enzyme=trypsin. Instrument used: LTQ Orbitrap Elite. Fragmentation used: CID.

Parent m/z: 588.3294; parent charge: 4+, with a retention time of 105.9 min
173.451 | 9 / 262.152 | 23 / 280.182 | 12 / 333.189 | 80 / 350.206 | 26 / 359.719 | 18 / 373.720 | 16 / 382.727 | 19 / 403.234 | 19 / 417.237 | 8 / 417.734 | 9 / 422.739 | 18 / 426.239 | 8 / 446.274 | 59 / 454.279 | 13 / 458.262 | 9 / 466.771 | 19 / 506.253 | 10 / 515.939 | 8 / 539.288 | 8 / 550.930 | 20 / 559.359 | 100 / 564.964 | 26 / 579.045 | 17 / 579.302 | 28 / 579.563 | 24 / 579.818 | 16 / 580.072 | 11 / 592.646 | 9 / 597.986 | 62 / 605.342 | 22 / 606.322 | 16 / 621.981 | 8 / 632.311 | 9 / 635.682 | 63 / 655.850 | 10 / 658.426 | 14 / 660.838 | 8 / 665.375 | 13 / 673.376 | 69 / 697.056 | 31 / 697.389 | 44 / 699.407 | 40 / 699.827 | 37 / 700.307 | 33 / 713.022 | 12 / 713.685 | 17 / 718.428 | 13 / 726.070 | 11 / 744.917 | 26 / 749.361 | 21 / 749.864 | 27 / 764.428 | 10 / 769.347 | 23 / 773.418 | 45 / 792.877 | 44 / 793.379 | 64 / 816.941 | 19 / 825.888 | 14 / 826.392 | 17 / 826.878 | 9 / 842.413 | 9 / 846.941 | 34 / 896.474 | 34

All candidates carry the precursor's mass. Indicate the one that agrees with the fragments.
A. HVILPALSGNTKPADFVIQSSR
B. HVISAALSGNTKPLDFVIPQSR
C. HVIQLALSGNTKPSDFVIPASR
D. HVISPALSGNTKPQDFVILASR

Select D (HVISPALSGNTKPQDFVILASR). Matching the b and y ions to the spectrum gives 3 for A, 6 for B, 5 for C and 22 for D.

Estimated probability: 99%
Ion assignments: 262.152 y2, 333.189 y3, 446.274 y4, 559.359 y5, 280.182 y5++, 658.426 y6, 744.917 y13++, 816.941 y15++, 605.342 b6, 718.428 b7, 359.719 b7++, 403.234 b8++, 539.288 b11++, 515.939 b15+++, 846.941 b16++, 564.964 b16+++, 896.474 b17++, 597.986 b17+++, 635.682 b18+++, 673.376 b19+++, 697.056 b20+++, 726.070 b21+++, 422.739 b9-H2O++, 426.239 int PALSG, 697.389 b20+++ isotope